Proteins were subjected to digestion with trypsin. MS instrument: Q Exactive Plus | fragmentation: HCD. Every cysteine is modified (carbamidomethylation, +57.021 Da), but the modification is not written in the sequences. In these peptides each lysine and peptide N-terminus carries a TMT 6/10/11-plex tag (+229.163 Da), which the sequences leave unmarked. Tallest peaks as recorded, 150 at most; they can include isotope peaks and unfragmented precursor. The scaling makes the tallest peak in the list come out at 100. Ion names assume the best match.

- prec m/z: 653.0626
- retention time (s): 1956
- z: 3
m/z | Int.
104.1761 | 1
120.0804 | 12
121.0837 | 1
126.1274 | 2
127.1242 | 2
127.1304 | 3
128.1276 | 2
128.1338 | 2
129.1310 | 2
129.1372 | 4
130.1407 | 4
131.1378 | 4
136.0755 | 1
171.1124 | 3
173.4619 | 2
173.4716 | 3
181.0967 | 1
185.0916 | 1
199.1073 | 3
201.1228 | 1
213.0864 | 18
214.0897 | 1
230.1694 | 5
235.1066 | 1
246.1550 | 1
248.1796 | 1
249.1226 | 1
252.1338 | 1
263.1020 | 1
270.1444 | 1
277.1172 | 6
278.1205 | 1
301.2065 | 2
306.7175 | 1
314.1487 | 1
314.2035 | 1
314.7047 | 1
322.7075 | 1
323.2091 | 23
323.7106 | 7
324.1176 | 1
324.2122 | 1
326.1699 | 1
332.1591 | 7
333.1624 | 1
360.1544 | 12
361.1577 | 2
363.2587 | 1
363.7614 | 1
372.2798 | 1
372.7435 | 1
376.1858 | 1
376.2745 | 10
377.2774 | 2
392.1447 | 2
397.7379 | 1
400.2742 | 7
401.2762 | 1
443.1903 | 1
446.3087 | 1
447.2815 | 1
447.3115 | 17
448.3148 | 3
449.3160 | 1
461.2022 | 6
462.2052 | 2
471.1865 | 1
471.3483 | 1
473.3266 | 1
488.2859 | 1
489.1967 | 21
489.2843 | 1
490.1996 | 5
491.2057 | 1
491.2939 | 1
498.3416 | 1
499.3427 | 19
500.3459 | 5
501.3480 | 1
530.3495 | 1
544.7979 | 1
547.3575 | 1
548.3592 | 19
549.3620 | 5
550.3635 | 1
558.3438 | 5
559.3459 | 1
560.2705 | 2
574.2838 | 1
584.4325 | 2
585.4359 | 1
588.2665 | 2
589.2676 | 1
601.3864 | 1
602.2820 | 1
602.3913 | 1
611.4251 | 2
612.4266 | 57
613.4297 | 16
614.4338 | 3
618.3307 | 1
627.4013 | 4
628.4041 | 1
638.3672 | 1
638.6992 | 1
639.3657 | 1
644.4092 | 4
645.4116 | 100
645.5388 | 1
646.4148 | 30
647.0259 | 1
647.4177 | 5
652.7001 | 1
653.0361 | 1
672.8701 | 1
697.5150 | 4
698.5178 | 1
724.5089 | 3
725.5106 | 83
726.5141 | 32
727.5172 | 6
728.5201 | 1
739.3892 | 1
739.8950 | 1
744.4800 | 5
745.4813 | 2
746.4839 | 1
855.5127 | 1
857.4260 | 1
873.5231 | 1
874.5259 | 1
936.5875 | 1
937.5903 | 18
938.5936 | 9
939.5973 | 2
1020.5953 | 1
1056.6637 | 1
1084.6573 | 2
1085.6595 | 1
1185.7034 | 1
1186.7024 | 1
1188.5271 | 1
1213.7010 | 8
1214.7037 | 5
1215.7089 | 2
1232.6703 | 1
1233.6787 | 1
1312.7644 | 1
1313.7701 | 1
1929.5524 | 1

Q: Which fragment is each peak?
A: y1+ +K (376.2745), y2+ +A (447.3115), y3+ +T (548.3592), y4+ +P (645.4116), y4++ (323.2091), y5+ +V (744.4800), y5++ (372.7435), y6+ +E (873.5231), y7+ +F (1020.5953), y9+ +PD (1232.6703), b1+ +A (301.2065), b2+ +V (400.2742), b3+ +V (499.3427), b4+ +I (612.4266), b5+ +I (725.5106), b7+ +PD (937.5903), b8+ +F (1084.6573), b9+ +E (1213.7010), b10+ +V (1312.7644), y3-H2O+ (530.3495), y4-H2O+ (627.4013), y4-H2O++ (314.2035), y6-H2O+ (855.5127), a2+ (372.2798), a3+ (471.3483), a4+ (584.4325), a5+ (697.5150), a8+ (1056.6637), a9+ (1185.7034), int PT-CO (171.1124), int PT-H2O (181.0967), int PD-CO (185.0916), int PT (199.1073), int PD (213.0864), int DF-CO (235.1066), int FE-CO (249.1226), int PTA-H2O (252.1338), int DF (263.1020), int PTA (270.1444), int FE (277.1172), int IPD (326.1699), int PDF (360.1544), int FEV (376.1858), int DFE (392.1447), int PDFE (489.1967), int PDFEV (588.2665), imm F (120.0804), cleaved tag (230.1694), reporter ion (126.1274), reporter ion (127.1242), reporter ion (127.1304), reporter ion (128.1276), reporter ion (128.1338), reporter ion (129.1310), reporter ion (129.1372), reporter ion (130.1407), reporter ion (131.1378), imm F isotope (121.0837), int PD isotope (214.0897), int FE isotope (278.1205), y4-H2O++ isotope (314.7047), y4++ isotope (323.7106), y4++ 2nd isotope (324.2122), int PDF isotope (361.1577), y1+ isotope (377.2774), b2+ isotope (401.2762), y2+ isotope (448.3148), y2+ 2nd isotope (449.3160), int PDFE isotope (490.1996), int PDFE 2nd isotope (491.2057), b3+ isotope (500.3459), b3+ 2nd isotope (501.3480), y3+ isotope (549.3620), y3+ 2nd isotope (550.3635), a4+ isotope (585.4359), int PDFEV isotope (589.2676), b4+ isotope (613.4297), b4+ 2nd isotope (614.4338), y4-H2O+ isotope (628.4041), y4+ isotope (646.4148), y4+ 2nd isotope (647.4177), a5+ isotope (698.5178), b5+ isotope (726.5141), b5+ 2nd isotope (727.5172), b5+ 3rd isotope (728.5201), y5+ isotope (745.4813), y5+ 2nd isotope (746.4839), y6+ isotope (874.5259), b7+ isotope (938.5936), b7+ 2nd isotope (939.5973), b8+ isotope (1085.6595), a9+ isotope (1186.7024), b9+ isotope (1214.7037), b9+ 2nd isotope (1215.7089), y9+ isotope (1233.6787), b10+ isotope (1313.7701)

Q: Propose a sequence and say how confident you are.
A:
1. AVVIIPDFEVPTAK (prob. 99%)